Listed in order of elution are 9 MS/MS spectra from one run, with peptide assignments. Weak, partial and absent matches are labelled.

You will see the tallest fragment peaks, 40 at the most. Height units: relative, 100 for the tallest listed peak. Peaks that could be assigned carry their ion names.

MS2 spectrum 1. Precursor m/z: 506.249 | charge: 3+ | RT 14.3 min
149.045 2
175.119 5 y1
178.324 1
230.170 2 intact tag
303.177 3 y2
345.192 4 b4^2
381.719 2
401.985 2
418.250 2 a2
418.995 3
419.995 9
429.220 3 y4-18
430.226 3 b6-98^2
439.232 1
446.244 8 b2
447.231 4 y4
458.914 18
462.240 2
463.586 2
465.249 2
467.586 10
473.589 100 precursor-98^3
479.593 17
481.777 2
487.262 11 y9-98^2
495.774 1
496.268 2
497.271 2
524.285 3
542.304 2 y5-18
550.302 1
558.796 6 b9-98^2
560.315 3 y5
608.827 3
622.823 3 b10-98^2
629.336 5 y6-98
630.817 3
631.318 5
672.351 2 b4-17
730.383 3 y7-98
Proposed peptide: [+229.1629]-SESRTS[+79.9663]LGSQR (50%) / [+229.1629]-SESRTSLGS[+79.9663]QR (40%) / [+229.1629]-SESRT[+79.9663]SLGSQR (5%)
The peaks do not settle the modification site.
Source protein: Junctophilin-2 (Jph2, Q9ET78); Residues: 226-236

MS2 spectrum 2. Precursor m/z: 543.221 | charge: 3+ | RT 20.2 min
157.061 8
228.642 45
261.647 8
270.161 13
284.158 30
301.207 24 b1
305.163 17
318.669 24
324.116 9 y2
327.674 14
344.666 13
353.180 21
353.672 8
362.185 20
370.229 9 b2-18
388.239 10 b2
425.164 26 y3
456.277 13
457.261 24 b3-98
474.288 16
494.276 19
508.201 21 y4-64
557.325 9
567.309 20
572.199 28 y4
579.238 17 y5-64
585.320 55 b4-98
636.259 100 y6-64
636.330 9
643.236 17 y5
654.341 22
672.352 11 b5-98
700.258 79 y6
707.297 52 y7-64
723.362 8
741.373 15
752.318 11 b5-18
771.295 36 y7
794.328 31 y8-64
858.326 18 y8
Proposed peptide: [+229.1629]-ASS[+79.9663]QSSAGAM[+15.9949]TC[+45.9877]R (90%)
PTMs: a TMT 6/10/11-plex tag on the N-terminus, phosphorylation on S3, oxidation on M10 and methylthio (MMTS) blocking on C12; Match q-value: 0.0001; Source protein: Myomesin 2 (Myom2, Q14BI5); Residues: 57-69

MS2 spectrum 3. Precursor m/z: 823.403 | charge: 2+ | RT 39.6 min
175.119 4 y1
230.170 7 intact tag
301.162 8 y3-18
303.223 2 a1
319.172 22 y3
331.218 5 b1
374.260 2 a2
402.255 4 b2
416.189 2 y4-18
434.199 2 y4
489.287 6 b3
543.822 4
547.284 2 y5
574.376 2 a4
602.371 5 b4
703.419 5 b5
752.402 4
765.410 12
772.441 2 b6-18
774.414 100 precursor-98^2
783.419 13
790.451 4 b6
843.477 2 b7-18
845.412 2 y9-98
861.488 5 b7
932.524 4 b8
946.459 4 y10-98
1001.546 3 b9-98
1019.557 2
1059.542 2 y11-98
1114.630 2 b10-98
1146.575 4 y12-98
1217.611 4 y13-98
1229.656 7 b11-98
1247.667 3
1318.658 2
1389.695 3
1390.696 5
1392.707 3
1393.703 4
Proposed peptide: [+229.1629]-TASLTSAAS[+79.9663]IDGSR (99%)
PTMs: a TMT 6/10/11-plex tag on the N-terminus and phosphorylation on S9; Source protein: Protein NDRG2 (Ndrg2, Q9QYG0); Residues: 330-343

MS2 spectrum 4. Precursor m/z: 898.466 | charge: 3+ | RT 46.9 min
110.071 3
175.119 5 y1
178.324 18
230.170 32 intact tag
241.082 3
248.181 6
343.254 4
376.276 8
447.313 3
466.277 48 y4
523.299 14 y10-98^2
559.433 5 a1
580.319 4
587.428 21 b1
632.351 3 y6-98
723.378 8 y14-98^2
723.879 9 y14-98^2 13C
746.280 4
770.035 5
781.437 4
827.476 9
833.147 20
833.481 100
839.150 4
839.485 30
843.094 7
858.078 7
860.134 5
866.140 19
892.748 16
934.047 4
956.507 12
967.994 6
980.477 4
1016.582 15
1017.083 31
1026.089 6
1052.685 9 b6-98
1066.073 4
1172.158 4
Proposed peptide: [+229.1629]-K[+229.1629]PLSVS[+79.9663]PSTDGLRSPS[+79.9663]PPPR (55%) / [+229.1629]-K[+229.1629]PLS[+79.9663]VSPSTDGLRSPS[+79.9663]PPPR (20%) / [+229.1629]-K[+229.1629]PLSVS[+79.9663]PSTDGLRS[+79.9663]PSPPPR (10%)
The peaks do not settle the modification site.

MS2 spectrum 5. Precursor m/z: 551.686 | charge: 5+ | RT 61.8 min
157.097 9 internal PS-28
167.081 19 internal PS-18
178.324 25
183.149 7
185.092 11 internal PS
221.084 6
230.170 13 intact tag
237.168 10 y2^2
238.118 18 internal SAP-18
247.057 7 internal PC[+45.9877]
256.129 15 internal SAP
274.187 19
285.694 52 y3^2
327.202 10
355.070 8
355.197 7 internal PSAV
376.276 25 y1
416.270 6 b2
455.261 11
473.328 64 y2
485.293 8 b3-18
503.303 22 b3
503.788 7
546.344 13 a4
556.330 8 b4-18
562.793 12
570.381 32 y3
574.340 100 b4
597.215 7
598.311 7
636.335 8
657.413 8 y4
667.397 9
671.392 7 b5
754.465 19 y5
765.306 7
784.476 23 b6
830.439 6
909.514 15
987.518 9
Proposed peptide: [+229.1629]-VSSAPIPC[+45.9877]PS[+79.9663]PSPAPSAVPSPPK[+229.1629] (40%) / [+229.1629]-VSSAPIPC[+45.9877]PSPS[+79.9663]PAPSAVPSPPK[+229.1629] (35%) / [+229.1629]-VSSAPIPC[+45.9877]PSPSPAPS[+79.9663]AVPSPPK[+229.1629] (15%)
The peaks do not settle the modification site.
Source protein: BAG family molecular chaperone regulator 3 (Bag3, Q9JLV1); Residues: 371-393

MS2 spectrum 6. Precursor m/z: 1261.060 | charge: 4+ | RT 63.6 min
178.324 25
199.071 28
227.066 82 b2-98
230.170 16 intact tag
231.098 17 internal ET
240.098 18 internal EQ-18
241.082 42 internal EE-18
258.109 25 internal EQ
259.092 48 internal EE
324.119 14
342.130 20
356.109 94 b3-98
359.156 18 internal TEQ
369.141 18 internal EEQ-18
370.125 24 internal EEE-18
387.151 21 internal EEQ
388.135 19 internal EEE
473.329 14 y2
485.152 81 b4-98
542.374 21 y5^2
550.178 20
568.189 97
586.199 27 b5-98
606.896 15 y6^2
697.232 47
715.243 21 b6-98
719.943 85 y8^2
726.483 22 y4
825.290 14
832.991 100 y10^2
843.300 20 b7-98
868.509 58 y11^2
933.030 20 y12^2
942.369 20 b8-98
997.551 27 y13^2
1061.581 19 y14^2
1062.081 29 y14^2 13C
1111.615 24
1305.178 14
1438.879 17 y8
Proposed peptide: [+42.0106]-S[+79.9663]DEETEQVEEQYEEEEEAQEEEVQEEAPEPEEK[+229.1629]PRPK[+229.1629] (90%)
PTMs: acetylation on the N-terminus, phosphorylation on S1, a TMT 6/10/11-plex tag on K33 and a TMT 6/10/11-plex tag on K37; Source protein: Isoform B1e16 of Troponin T, fast skeletal muscle (Tnnt3, Q9QZ47-7); Residues: 2-38

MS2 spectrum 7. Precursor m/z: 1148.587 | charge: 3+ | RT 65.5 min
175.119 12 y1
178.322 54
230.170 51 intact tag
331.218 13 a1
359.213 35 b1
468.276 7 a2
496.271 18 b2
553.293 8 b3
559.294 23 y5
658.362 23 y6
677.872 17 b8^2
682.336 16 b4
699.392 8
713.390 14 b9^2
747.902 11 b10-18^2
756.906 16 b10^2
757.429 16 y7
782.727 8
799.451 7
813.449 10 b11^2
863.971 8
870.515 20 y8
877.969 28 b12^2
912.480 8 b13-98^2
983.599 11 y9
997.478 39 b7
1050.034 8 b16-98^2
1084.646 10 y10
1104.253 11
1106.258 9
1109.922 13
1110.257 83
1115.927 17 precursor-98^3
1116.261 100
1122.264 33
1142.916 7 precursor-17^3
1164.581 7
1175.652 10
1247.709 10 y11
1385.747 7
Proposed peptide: [+229.1629]-EHGESLDK[+229.1629]ASIES[+79.9663]TSSYTLLVVGNVNR (70%) / [+229.1629]-EHGESLDK[+229.1629]ASIESTSS[+79.9663]YTLLVVGNVNR (15%) / [+229.1629]-EHGESLDK[+229.1629]ASIESTS[+79.9663]SYTLLVVGNVNR (5%) / [+229.1629]-EHGESLDK[+229.1629]ASIEST[+79.9663]SSYTLLVVGNVNR (5%)
The peaks do not settle the modification site.
Source protein: Titin (Ttn, A2ASS6); Residues: 23686-23712

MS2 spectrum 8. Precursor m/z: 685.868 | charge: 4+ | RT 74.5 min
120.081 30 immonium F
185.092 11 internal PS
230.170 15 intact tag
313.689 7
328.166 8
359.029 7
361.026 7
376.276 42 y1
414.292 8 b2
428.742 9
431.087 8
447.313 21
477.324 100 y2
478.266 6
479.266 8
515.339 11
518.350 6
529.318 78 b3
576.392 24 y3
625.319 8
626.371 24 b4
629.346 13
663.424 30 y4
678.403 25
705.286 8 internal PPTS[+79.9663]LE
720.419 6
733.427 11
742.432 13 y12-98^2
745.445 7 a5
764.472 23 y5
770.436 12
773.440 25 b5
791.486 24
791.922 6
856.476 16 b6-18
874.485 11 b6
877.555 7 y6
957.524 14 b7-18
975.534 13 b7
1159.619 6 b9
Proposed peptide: [+229.1629]-ALDPFTTPSPPTS[+79.9663]LEITSVTK[+229.1629] (60%) / [+229.1629]-ALDPFTTPSPPT[+79.9663]SLEITSVTK[+229.1629] (35%)
The peaks do not settle the modification site.
Source protein: Titin (Ttn, A2ASS6); Residues: 27765-27785

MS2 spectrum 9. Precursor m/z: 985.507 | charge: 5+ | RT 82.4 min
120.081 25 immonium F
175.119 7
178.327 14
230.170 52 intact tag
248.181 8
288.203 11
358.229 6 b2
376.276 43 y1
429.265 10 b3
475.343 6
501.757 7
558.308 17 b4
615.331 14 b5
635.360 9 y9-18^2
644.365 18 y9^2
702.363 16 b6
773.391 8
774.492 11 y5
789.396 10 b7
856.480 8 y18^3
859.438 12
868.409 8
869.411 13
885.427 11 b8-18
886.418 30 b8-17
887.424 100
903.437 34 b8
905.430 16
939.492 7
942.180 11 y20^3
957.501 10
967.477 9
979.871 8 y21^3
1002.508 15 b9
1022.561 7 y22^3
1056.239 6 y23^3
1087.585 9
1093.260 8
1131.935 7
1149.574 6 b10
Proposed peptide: [+229.1629]-AGAEGSSNVFSMFDQTQIQEFK[+229.1629]EAFTVIDQNRDGIIDK[+229.1629] (90%)
PTMs: a TMT 6/10/11-plex tag on the N-terminus, a TMT 6/10/11-plex tag on K22 and a TMT 6/10/11-plex tag on K38; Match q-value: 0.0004; Source protein: Myosin regulatory light chain 11 (Myl11, P97457); Residues: 10-47

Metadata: Biological source: Mus musculus. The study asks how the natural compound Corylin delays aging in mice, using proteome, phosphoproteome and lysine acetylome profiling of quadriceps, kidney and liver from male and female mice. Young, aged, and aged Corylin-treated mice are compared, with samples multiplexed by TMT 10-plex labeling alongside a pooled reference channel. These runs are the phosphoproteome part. The digesting enzyme was trypsin. What were the spectra measured on? Orbitrap Fusion Lumos.